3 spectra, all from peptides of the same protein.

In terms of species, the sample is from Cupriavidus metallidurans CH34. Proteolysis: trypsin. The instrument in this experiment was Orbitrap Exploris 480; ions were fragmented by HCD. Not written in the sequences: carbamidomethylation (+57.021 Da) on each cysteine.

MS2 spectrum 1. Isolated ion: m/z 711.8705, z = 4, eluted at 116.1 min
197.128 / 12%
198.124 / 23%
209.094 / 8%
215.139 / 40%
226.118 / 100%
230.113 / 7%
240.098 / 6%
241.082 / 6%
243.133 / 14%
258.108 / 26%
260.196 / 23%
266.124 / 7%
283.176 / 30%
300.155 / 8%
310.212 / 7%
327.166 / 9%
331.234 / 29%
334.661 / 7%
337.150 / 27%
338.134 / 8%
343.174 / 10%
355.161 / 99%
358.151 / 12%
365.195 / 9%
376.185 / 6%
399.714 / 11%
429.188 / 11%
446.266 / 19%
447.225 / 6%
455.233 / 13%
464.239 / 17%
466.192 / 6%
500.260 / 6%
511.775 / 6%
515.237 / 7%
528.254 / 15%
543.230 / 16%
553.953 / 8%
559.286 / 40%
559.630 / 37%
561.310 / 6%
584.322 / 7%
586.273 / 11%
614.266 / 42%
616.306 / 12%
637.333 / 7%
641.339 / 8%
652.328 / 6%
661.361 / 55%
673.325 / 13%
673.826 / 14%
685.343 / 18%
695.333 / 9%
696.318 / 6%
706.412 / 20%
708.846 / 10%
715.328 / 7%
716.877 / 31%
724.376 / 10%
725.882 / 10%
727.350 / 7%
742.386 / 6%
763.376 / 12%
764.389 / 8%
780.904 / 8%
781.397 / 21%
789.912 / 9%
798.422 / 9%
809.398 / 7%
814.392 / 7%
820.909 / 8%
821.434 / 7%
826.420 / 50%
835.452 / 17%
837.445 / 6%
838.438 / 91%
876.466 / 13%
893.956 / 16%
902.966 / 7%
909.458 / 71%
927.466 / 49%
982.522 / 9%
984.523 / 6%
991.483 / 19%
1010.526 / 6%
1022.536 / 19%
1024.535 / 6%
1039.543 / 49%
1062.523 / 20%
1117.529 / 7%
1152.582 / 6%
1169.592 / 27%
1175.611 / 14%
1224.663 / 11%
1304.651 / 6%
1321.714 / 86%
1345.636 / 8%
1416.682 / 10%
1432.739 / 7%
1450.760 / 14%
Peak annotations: 260.20 = y_2, 331.23 = y_3, 706.41 = y_6, 835.45 = y_7, 982.52 = y_8, 1039.54 = y_9, 584.32 = y_10++, 1224.66 = y_11, 1321.71 = y_12, 661.36 = y_12++, 1450.76 = y_13, 725.88 = y_13++, 789.91 = y_14++, 838.44 = y_15++, 902.97 = y_16++, 543.23 = b_5, 614.27 = b_6, 826.42 = b_8, 927.47 = b_9, 464.24 = b_9++, 1169.59 = b_11, 1432.74 = y_13-H2O, 716.88 = y_13-H2O++, 780.90 = y_14-H2O++, 781.40 = y_14-NH3++, 893.96 = y_16-H2O++, 809.40 = b_8-NH3, 909.46 = b_9-H2O, 455.23 = b_9-H2O++, 1022.54 = b_10-H2O, 511.78 = b_10-H2O++, 515.24 = a_5, 586.27 = a_6, 798.42 = a_8, 197.13 = internal IT-H2O, 198.12 = internal PQ-CO, 215.14 = internal IT, 226.12 = internal PQ, 230.11 = internal QE-CO, 240.10 = internal QE-H2O, 243.13 = internal LE, 258.11 = internal QE, 266.12 = internal GHA, 283.18 = internal PGK, 300.16 = internal IDA, 337.15 = internal EPQ-H2O, 355.16 = internal EPQ, 358.15 = internal YGH, 365.20 = internal GHAV, 376.19 = internal FID, 429.19 = internal YGHA, 447.23 = internal FIDA, 616.31 = internal PGKGFE, 637.33 = internal PQEPGK
Putative peptide: GQYGHAVITLEPQEPGKGFEFIDAIK [0.99]

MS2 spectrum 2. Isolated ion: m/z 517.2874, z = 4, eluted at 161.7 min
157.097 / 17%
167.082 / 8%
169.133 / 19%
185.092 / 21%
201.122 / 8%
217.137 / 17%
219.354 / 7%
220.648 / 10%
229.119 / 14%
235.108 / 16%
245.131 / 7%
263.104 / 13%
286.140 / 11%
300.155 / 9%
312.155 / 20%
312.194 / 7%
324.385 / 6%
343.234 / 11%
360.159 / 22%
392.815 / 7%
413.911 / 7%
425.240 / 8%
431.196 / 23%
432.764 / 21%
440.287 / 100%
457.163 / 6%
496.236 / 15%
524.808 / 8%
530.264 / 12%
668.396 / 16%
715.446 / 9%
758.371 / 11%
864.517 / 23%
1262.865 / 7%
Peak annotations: 343.23 = y_3, 440.29 = y_4, 220.65 = y_4++, 668.40 = y_6, 864.52 = y_8, 432.76 = y_8++, 524.81 = y_10++, 245.13 = b_2, 360.16 = b_3, 431.20 = b_4, 530.26 = b_5, 758.37 = b_7, 217.14 = a_2, 157.10 = internal PS-CO, 167.08 = internal PS-H2O, 185.09 = internal PS, 201.12 = internal LD-CO, 229.12 = internal LD, 235.11 = internal DF-CO, 263.10 = internal DF, 286.14 = internal DAV, 300.16 = internal LDA, 312.16 = internal PVD, 425.24 = internal PVDI
Putative peptide: MLDAVIDFLPSPVDIPPVK [0.99]

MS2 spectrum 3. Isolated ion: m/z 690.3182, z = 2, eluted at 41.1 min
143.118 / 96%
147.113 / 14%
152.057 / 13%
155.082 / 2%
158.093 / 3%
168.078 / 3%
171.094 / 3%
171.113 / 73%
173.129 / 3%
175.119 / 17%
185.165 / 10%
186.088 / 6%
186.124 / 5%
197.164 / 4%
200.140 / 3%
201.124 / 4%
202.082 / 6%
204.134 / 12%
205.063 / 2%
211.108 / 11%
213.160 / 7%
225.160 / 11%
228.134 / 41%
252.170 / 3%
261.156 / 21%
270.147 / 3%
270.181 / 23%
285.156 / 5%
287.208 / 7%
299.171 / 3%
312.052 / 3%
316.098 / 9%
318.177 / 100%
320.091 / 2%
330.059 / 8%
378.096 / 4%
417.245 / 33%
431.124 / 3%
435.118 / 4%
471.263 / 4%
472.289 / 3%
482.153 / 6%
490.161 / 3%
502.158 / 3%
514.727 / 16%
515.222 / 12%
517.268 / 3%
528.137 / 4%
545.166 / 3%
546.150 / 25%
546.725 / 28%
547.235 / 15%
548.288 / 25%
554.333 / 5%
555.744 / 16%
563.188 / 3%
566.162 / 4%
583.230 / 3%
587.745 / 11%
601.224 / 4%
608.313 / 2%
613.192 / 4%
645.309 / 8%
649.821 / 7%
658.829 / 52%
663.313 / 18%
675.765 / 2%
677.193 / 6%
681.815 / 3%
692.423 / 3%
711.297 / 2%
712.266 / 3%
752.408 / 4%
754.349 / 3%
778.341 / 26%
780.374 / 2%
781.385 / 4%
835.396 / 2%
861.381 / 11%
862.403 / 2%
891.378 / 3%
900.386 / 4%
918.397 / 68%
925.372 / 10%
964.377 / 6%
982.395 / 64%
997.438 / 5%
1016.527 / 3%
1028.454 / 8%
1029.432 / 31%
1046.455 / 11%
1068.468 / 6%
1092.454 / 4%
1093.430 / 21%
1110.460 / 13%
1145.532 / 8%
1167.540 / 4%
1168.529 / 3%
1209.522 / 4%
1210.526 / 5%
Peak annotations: 147.11 = y_1, 204.13 = y_2, 261.16 = y_3, 318.18 = y_4, 417.25 = y_5, 548.29 = y_6, 663.31 = y_7, 778.34 = y_8, 925.37 = y_9, 982.40 = y_10, 1110.46 = y_11, 1209.52 = y_12, 171.11 = b_2, 270.18 = b_3, 186.12 = y_2-H2O, 861.38 = y_9-CH4SO, 918.40 = y_10-CH4SO, 964.38 = y_10-H2O, 1046.46 = y_11-CH4SO, 1092.45 = y_11-H2O, 1093.43 = y_11-NH3, 546.73 = y_11-H2O++, 1145.53 = y_12-CH4SO, 252.17 = b_3-H2O, 143.12 = a_2, 158.09 = internal QG-CO, 185.17 = internal IV-CO, 186.09 = internal QG, 200.14 = internal VQ-CO, 205.06 = internal GM[Oxidation], 213.16 = internal IV, 228.13 = internal VQ, 285.16 = internal VQG, 320.09 = internal GM[Oxidation]D, 378.10 = internal M[Oxidation]DD, 435.12 = internal GM[Oxidation]DD, 1210.53 = y_12 13C
Putative peptide: GIVQGM[Oxidation]DDMVGGGK [0.99]

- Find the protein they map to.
  Elongation factor G 1 (fusA1, Q1LI29).

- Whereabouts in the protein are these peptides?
  MLDAVIDFLPSPVDIPPVK (278-296), GQYGHAVITLEPQEPGKGFEFIDAIK (513-538), GIVQGMDDMVGGGK (637-650).

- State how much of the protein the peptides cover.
  59/703 residues (8%).